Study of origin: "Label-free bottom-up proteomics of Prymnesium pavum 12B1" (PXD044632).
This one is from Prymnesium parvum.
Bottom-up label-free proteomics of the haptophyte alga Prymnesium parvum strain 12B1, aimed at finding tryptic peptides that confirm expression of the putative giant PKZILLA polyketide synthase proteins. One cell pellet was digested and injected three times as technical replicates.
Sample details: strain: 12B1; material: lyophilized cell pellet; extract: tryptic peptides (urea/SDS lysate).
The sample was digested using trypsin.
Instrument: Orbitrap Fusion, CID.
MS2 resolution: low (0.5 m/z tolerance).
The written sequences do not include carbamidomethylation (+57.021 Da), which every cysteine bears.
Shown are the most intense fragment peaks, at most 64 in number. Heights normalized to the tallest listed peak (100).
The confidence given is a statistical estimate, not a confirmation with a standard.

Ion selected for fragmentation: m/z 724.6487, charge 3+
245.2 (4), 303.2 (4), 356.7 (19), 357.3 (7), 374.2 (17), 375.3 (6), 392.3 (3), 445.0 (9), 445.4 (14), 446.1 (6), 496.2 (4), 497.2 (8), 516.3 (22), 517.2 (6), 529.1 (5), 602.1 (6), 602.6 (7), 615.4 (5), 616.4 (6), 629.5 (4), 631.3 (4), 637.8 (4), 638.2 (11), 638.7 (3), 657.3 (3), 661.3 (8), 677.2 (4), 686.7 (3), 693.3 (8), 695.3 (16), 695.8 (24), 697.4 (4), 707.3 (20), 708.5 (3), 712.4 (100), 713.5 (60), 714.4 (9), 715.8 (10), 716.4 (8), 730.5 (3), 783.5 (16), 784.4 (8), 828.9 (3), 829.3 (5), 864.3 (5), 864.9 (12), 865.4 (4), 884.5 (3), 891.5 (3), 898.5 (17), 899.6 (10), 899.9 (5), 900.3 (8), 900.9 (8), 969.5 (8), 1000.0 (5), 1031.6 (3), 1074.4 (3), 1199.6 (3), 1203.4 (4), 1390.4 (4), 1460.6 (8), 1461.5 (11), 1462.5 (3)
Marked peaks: y2+ +QR 303.2; y3+ +A 374.2; y4+ +A 445.4; y5+ +A 516.3; y6+ +V 615.4; y7+ +P 712.4; y7++ 356.7; y8+ +A 783.5; y8++ 392.3; y9+ +D 898.5; y10+ +A 969.5; b9+ 1074.4; b10+ +E 1203.4; b10++ 602.1; b11++ +A 638.2; b12++ +D 695.3; b13+ +A 1460.6; b15++ +PV 828.9; b16++ +A 864.3; b17++ +A 899.9; y3+ isotope 375.3; y5+ isotope 517.2; y7+ isotope 713.5; y8+ isotope 784.4; y9+ isotope 899.6
Possible sequences: {"QRDEAEDDDEADAPVAAAQR": "99%"}
Modified residues: none; Molecular formula: C85H134N28O39; Share of listed intensity explained: 60%; From protein: SAP domain-containing protein (AB1Y20_007816, A0AB34IUX6); Protein's organism: Prymnesium parvum; Neutral mass: 2170.924 Da